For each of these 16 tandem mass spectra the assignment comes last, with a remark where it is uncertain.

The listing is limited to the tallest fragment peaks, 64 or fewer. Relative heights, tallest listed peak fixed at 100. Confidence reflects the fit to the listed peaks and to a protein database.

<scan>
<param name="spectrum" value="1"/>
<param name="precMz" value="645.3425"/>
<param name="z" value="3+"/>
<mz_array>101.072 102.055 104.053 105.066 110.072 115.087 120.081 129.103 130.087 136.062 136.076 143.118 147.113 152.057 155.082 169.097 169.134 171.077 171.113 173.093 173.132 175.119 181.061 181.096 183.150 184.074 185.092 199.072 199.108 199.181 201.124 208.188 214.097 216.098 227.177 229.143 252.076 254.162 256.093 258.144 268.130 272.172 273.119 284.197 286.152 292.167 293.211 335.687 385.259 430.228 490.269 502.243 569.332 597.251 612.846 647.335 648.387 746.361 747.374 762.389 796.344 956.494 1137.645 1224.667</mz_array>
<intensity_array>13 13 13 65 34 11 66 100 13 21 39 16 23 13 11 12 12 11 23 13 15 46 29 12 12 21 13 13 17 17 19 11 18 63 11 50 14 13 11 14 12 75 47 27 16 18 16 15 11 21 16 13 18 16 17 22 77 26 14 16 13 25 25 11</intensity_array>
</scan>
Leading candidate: no peptide assigned

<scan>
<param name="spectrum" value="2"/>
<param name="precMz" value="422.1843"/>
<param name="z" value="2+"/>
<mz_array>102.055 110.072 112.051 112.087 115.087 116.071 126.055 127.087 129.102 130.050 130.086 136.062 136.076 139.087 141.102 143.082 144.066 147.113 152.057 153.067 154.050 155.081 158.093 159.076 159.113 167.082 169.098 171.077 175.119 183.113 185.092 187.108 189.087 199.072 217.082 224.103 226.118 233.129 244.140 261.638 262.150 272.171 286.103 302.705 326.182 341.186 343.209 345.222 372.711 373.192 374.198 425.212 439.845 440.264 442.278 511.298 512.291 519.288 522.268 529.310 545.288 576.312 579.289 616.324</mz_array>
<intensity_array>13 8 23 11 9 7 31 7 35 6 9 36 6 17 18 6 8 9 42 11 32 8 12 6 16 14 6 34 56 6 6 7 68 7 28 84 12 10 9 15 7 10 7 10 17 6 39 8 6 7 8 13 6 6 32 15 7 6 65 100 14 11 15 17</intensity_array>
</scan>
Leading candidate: SESVVS[Phospho]R (probable)
Theoretical neutral mass: 842.3535 Da
Assigned peaks:
Imm-E: 102.055
Imm-R-NH3: 112.087
y1-NH3+: 158.093
y1+: 175.119
a2+: 189.087
b2-H2O+: 199.072
b2+: 217.082
y2-H3PO4+: 244.140
b3-H2O+: 286.103
y3-H3PO4+: 343.209
prec-H3PO4++: 373.192
y4-H3PO4+: 442.278
y5-H3PO4+: 529.310

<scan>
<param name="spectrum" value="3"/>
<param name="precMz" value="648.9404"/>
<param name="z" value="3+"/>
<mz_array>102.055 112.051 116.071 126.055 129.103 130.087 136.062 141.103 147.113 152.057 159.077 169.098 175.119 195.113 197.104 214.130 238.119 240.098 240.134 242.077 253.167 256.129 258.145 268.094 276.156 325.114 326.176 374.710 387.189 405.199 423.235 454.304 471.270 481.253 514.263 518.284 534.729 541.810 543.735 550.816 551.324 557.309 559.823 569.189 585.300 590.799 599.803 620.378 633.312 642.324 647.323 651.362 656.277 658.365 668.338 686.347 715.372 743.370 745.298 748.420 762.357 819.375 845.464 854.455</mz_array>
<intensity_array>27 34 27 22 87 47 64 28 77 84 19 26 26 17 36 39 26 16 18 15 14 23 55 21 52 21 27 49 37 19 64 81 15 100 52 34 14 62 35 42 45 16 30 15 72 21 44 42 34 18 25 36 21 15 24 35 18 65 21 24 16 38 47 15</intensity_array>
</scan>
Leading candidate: IRDEATGTS[Phospho]DGEDLEEK (likely); else IRDEATGT[Phospho]SDGEDLEEK (unlikely)
Too few site-determining ions to place the modification firmly.
Assigned peaks, taking the likeliest candidate:
Imm-E: 102.055
y1-H2O+: 129.103
y1-NH3+: 130.087
y1+: 147.113
b2-NH3+: 253.167
y2-H2O+: 258.145
y2+: 276.156
y3-H2O+: 387.189
y3+: 405.199
b4+: 514.263
y4+: 518.284
a5+: 557.309
b5+: 585.300
y5+: 633.312
b6-H2O+: 668.338
b6+: 686.347
a7+: 715.372
b7+: 743.370
y6+: 762.357
y7+: 819.375

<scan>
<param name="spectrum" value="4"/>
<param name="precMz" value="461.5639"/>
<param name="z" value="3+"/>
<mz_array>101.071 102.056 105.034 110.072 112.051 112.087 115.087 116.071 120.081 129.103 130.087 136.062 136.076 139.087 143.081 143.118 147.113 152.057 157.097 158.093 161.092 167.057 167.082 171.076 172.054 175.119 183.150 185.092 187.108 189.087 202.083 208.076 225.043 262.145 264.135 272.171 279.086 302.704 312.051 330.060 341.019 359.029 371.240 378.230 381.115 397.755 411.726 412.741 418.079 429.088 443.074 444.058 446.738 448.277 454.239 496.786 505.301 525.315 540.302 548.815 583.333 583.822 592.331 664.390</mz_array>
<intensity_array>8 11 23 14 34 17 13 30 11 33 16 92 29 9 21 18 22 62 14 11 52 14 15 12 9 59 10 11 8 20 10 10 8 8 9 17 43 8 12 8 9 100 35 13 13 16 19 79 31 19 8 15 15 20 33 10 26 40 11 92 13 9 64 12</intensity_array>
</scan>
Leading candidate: TSSNTLRPAIS[Phospho]R (confident)
Theoretical neutral mass: 1381.6715 Da
Assigned peaks:
Imm-R-NH3: 112.087
y1-NH3+: 158.093
a2+: 161.092
b2-H2O+: 171.076
y1+: 175.119
b2+: 189.087
int. TLR: 371.240
y7-H3PO4++: 397.755
y7++: 446.738
y8-H3PO4++: 448.277
y9-H3PO4++: 505.301
y5-H3PO4+: 525.315
y10-H3PO4++: 548.815
y11-H3PO4++: 592.331

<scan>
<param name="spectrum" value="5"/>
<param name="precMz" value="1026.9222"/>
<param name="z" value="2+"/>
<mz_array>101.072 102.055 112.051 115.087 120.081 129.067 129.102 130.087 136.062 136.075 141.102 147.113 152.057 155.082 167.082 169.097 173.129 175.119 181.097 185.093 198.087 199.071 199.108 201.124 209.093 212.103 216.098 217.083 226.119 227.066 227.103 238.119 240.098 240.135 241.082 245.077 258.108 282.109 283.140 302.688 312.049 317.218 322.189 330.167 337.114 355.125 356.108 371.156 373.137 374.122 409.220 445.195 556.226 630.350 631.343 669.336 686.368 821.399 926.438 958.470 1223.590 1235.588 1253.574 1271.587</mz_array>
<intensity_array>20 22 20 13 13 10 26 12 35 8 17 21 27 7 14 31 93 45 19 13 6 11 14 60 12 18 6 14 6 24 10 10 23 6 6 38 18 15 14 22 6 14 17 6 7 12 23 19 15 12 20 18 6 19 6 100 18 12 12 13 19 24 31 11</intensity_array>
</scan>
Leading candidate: SIEDEQPTES[Phospho]STPYSFR (possible); else SIEDEQPTESST[Phospho]PYSFR (unlikely); else SIEDEQPTESS[Phospho]TPYSFR (unlikely)
Too few site-determining ions to place the modification firmly.
Assigned peaks, taking the likeliest candidate:
Imm-Q: 101.072
Imm-E: 102.055
Imm-F: 120.081
Imm-Y: 136.075
a2+: 173.129
y1+: 175.119
b2+: 201.124
y2+: 322.189
b3+: 330.167
int. DEQ-H2O: 355.125
int. EDE-H2O: 356.108
int. DEQ: 373.137
int. EDE: 374.122
y3+: 409.220
b4+: 445.195
b5-H2O+: 556.226
y5+: 669.336
y8-H3PO4+: 926.438
y11-H3PO4+: 1253.574

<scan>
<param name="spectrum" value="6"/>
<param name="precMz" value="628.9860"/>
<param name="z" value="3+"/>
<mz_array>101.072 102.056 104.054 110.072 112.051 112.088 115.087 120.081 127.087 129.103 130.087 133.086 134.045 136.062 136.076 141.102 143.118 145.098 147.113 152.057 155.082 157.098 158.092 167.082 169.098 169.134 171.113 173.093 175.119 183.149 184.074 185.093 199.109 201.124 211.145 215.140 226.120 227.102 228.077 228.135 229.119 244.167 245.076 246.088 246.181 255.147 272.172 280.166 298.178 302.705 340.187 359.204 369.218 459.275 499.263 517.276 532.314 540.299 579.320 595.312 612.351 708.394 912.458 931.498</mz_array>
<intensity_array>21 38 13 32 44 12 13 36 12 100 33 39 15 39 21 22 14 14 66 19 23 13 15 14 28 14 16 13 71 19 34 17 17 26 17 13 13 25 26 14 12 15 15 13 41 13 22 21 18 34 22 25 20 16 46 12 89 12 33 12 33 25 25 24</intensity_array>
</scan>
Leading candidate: SPLAPELPPSSVIAS[Phospho]PSR (probable)
Theoretical neutral mass: 1883.9394 Da
Assigned peaks:
Imm-E: 102.056
Imm-R-NH3: 112.088
a2+: 157.098
y1-NH3+: 158.092
b2-H2O+: 167.082
y1+: 175.119
b2+: 185.093
b3-H2O+: 280.166
b3+: 298.178
int. PEL: 340.187
y3+: 359.204
b4+: 369.218
y5-H3PO4+: 499.263
y11-H3PO4++: 540.299
b6+: 595.312
y6-H3PO4+: 612.351
b7+: 708.394

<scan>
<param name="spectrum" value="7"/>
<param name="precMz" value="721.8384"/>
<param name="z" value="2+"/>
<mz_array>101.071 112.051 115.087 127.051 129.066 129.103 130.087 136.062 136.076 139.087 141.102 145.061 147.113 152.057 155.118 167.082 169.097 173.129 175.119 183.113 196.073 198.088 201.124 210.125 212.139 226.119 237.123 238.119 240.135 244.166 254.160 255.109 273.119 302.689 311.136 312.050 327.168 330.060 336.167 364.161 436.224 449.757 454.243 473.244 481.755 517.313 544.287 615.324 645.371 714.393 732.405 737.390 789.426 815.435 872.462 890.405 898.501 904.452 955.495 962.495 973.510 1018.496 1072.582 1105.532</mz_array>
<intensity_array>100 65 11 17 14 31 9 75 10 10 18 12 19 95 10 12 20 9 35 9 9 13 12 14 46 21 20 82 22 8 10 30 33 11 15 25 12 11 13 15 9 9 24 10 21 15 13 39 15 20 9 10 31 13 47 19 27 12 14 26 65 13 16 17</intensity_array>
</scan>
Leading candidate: GSQVTGTVAS[Phospho]NVSR (possible); else GSQVTGTVASNVS[Phospho]R (possible)
Too few site-determining ions to place the modification firmly.
Assigned peaks, taking the likeliest candidate:
Imm-Q: 101.071
b2-H2O+: 127.051
b2+: 145.061
y1+: 175.119
b3-H2O+: 255.109
b3+: 273.119
b5+: 473.244
y5-H3PO4+: 544.287
y6-H3PO4+: 615.324
y7-H3PO4+: 714.393
y8-H3PO4+: 815.435
y9-H3PO4+: 872.462
y10-H3PO4+: 973.510
y11-H3PO4+: 1072.582

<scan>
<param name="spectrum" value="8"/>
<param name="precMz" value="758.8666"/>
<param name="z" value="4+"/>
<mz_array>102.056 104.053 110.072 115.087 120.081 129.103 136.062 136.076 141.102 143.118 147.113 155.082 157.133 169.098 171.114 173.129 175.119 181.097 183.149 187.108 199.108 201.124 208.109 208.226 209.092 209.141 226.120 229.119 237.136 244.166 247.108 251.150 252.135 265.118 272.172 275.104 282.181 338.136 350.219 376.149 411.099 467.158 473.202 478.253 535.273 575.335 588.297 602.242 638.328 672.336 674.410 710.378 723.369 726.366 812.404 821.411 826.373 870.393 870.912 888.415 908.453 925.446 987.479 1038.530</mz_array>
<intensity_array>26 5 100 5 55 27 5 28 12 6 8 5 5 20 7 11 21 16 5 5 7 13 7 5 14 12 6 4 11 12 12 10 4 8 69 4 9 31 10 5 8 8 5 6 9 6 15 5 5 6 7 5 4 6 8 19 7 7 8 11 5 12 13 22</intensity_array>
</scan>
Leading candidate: unknown

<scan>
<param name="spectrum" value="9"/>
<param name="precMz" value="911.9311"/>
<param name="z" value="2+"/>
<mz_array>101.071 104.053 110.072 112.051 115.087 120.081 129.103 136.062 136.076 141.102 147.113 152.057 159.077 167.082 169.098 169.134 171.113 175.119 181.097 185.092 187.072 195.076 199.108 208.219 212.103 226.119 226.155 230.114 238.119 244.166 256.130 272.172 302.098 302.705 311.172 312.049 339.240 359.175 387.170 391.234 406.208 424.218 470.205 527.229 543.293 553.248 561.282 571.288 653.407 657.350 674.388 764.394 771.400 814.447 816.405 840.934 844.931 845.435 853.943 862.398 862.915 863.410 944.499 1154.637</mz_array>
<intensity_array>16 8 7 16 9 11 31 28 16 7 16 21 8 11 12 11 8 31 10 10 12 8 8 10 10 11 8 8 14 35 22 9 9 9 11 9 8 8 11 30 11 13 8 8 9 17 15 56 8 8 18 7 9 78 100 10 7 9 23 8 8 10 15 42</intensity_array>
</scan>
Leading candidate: PTGMTT[Phospho]PLKPSAPAMSR (likely); else PTGMT[Phospho]TPLKPSAPAMSR (unlikely)
Too few site-determining ions to place the modification firmly.
Assigned peaks, taking the likeliest candidate:
Imm-M: 104.053
a2+: 171.113
y1+: 175.119
b2-H2O+: 181.097
b2+: 199.108
b3-H2O+: 238.119
b3+: 256.130
int. PLK: 339.240
a4+: 359.175
b4+: 387.170
int. PSAPA: 424.218
b5-H2O+: 470.205
y5+: 561.282
y8+: 816.405
y16++: 863.410
y9+: 944.499
y11+: 1154.637

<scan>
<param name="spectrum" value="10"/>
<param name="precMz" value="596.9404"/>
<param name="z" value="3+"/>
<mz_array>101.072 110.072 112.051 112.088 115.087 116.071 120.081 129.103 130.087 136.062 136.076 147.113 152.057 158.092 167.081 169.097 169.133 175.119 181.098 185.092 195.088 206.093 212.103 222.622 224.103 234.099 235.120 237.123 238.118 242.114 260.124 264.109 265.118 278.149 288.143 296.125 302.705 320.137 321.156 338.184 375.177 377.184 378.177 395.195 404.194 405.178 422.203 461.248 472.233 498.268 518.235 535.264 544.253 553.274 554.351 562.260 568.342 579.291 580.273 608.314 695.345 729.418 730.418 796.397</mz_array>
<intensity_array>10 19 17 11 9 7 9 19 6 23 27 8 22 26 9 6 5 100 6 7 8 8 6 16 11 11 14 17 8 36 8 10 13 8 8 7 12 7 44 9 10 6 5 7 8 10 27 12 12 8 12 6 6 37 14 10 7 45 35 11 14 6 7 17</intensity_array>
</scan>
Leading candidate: HPAS[Phospho]PPPTQTSFAQSR (probable); else HPASPPPT[Phospho]QTSFAQSR (unlikely)
Too few site-determining ions to place the modification firmly.
Theoretical neutral mass: 1787.7992 Da
Assigned peaks, taking the likeliest candidate:
Imm-Q: 101.072
Imm-H: 110.072
Imm-R-NH3: 112.088
Imm-F: 120.081
y1-NH3+: 158.092
y1+: 175.119
b2+: 235.120
b3-H2O+: 288.143
b4-H3PO4+: 375.177
y4+: 461.248
b5-H3PO4+: 472.233
y10-NH3++: 553.274
y5+: 608.314
y6+: 695.345
y7+: 796.397

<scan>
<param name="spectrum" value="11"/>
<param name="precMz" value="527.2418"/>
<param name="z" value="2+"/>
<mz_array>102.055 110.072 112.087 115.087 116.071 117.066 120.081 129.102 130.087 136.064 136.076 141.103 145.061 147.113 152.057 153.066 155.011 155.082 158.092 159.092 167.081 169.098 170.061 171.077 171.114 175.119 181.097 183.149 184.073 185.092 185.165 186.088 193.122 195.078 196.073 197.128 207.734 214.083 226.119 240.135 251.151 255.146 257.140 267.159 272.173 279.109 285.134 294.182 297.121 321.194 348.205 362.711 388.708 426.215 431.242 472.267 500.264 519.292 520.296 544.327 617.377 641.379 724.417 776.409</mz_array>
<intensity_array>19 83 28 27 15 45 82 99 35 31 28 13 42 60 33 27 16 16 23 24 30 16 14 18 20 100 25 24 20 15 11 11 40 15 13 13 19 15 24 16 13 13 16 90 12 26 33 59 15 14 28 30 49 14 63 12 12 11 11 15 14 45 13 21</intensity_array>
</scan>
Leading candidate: GSST[Phospho]PLHFK (probable); else GSS[Phospho]TPLHFK (unlikely)
Too few site-determining ions to place the modification firmly.
Theoretical neutral mass: 1052.4692 Da
Assigned peaks, taking the likeliest candidate:
Imm-H: 110.072
a2+: 117.066
Imm-F: 120.081
y1-H2O+: 129.102
y1-NH3+: 130.087
b2+: 145.061
y1+: 147.113
b3-H2O+: 214.083
y2+: 294.182
y5++: 321.194
int. PLH: 348.205
y6-H3PO4++: 362.711
y3+: 431.242
y4+: 544.327
y5+: 641.379
y6-H3PO4+: 724.417

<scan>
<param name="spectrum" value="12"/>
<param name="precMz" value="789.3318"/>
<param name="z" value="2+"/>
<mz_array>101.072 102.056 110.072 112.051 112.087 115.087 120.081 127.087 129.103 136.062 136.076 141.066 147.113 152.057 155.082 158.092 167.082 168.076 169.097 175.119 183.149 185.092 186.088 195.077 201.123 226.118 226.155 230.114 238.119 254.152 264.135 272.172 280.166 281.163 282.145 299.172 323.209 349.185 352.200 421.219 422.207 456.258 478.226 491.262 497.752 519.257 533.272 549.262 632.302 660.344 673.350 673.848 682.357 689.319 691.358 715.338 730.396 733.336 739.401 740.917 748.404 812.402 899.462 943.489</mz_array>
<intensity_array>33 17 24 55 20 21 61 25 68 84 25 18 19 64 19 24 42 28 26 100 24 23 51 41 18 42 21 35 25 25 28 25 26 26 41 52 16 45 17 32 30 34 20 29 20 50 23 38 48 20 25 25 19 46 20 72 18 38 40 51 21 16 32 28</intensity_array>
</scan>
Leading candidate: QGLAS[Phospho]PITT[Phospho]AESSR (probable); else QGLAS[Phospho]PIT[Phospho]TAESSR (unlikely)
Too few site-determining ions to place the modification firmly.
Theoretical neutral mass: 1576.6535 Da
Assigned peaks, taking the likeliest candidate:
a1+: 101.072
Imm-E: 102.056
Imm-R-NH3: 112.087
a2+: 158.092
b2-H2O+: 168.076
y1+: 175.119
b2+: 186.088
b3-H2O+: 281.163
b3-NH3+: 282.145
b3+: 299.172
y3+: 349.185
b4-H2O+: 352.200
y4+: 478.226
y5+: 549.262
y6-H3PO4+: 632.302
y9-H3PO4+: 943.489

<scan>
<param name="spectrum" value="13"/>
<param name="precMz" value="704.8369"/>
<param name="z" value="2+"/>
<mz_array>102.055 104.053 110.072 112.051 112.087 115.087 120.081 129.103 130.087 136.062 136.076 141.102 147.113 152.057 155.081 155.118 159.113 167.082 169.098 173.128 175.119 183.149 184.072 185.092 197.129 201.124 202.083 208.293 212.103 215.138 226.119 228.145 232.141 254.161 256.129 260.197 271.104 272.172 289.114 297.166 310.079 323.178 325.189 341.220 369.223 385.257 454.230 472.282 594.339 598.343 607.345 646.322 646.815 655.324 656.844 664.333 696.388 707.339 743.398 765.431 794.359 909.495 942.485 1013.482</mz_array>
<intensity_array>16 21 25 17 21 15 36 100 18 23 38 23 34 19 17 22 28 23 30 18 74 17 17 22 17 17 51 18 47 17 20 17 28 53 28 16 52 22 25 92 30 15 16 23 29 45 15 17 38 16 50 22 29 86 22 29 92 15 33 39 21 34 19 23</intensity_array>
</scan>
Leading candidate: no reliable match

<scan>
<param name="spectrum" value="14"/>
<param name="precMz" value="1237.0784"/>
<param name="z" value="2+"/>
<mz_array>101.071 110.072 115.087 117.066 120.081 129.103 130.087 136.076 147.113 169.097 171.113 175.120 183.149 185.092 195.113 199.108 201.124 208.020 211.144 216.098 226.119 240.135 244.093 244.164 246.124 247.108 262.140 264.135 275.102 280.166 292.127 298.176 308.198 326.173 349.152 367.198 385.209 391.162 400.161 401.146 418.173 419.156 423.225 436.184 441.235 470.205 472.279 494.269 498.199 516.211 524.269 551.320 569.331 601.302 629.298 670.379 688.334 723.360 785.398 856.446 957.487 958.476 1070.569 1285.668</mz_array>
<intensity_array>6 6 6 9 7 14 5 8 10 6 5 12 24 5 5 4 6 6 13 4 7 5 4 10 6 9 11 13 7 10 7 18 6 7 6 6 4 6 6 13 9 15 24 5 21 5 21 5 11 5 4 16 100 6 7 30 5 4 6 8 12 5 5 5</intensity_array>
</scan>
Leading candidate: unassigned

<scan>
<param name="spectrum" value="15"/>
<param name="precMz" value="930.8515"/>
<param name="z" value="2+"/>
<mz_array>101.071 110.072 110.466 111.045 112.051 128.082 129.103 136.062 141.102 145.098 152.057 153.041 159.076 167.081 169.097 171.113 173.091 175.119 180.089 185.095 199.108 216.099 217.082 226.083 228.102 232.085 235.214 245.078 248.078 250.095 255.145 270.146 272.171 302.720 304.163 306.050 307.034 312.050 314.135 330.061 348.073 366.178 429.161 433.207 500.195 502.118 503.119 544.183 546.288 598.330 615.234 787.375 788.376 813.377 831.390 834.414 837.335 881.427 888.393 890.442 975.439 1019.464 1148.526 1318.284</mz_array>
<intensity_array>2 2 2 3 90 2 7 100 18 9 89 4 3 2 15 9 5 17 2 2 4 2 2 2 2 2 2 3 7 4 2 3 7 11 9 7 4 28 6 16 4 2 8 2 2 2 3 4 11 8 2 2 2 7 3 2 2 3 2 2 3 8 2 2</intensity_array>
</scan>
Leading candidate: APTDDDESTTS[Phospho]DIEER (possible); else APTDDDESTT[Phospho]SDIEER (unlikely); else APTDDDES[Phospho]TTSDIEER (unlikely); else APTDDDEST[Phospho]TSDIEER (unlikely)
Too few site-determining ions to place the modification firmly.
Assigned peaks, taking the likeliest candidate:
a2+: 141.102
b2+: 169.097
y1+: 175.119
b3+: 270.146
y2+: 304.163
y3+: 433.207
b5+: 500.195
y4+: 546.288
b6+: 615.234
y7-H3PO4+: 831.390
y9-H3PO4+: 1019.464
y10-H3PO4+: 1148.526

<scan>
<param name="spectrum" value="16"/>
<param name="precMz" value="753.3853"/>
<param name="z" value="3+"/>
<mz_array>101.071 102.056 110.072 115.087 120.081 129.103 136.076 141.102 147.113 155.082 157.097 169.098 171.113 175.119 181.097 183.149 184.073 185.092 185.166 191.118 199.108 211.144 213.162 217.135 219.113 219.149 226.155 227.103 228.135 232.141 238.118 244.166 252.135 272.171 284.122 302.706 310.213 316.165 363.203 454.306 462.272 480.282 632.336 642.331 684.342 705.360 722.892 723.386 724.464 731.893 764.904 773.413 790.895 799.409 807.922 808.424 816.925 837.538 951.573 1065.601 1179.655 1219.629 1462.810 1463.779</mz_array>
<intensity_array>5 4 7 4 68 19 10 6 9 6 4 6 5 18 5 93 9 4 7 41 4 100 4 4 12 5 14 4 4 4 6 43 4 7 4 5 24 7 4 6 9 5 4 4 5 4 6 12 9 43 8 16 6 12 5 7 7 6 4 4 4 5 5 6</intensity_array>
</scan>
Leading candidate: AFPLVST[Phospho]PGENNNLNRPLPK (probable)
Theoretical neutral mass: 2257.1256 Da
Assigned peaks:
Imm-E: 102.056
Imm-F: 120.081
y1-H2O+: 129.103
y1+: 147.113
a2+: 191.118
b2+: 219.113
y4-NH3++: 219.149
y2-H2O+: 226.155
y2+: 244.166
int. PGE: 284.122
int. PLV: 310.213
b3+: 316.165
y4+: 454.306
y13-H2O++: 722.892
y13-NH3++: 723.386
y6+: 724.464
y13++: 731.893
y14-H3PO4++: 773.413
y15-H3PO4++: 816.925
y7+: 837.538
y8+: 951.573
y9+: 1065.601
y10+: 1179.655
y13+: 1462.810

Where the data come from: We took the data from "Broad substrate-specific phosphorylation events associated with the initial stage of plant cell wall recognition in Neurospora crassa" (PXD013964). Species: Neurospora crassa. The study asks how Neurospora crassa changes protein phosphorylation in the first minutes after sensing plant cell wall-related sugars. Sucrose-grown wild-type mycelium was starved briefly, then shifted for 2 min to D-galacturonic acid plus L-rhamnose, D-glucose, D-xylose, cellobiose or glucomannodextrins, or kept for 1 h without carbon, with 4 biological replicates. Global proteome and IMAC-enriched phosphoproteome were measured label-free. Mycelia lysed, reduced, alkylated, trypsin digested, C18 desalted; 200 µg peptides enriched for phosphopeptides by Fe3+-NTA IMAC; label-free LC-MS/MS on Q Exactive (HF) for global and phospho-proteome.